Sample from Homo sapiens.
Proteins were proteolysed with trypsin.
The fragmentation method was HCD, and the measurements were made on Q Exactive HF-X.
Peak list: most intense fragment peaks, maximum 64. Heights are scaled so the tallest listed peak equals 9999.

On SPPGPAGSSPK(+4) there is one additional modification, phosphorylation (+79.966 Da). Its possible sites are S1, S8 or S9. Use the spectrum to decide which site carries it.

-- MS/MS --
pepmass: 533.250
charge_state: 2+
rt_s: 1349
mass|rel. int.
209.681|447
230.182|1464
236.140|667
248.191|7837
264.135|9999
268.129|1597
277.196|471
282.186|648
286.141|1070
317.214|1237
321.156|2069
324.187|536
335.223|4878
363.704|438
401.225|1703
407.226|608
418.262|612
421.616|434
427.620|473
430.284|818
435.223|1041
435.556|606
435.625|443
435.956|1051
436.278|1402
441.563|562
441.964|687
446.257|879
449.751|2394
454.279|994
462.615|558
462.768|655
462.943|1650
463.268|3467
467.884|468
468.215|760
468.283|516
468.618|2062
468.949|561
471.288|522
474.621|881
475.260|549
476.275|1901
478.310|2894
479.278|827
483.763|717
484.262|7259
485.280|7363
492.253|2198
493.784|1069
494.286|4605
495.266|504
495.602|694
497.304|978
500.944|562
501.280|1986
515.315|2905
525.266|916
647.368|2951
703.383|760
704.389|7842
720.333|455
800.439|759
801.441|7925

y7 at 647.368, y8 at 704.389 and y9 at 801.441 can be matched with the modification on S1, but not with it on S8. Supporting ion data: y3 at 335.223, y8 at 704.389 and y9 at 801.441. Fit: S1, not S9. The modification is assigned to S1: S(ph)PPGPAGSSPK(+4).

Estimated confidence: 0.99
Peak annotations:
264.135: b3-H3PO4
801.441: y9
704.389: y8
248.191: y2
484.262: p-H3PO4++
335.223: y3
647.368: y7
449.751: y10++
321.156: b4-H3PO4
401.225: y9++
230.182: y2-H2O
317.214: y3-H2O
479.278: y5
324.187: y7++
720.333: b9-H3PO4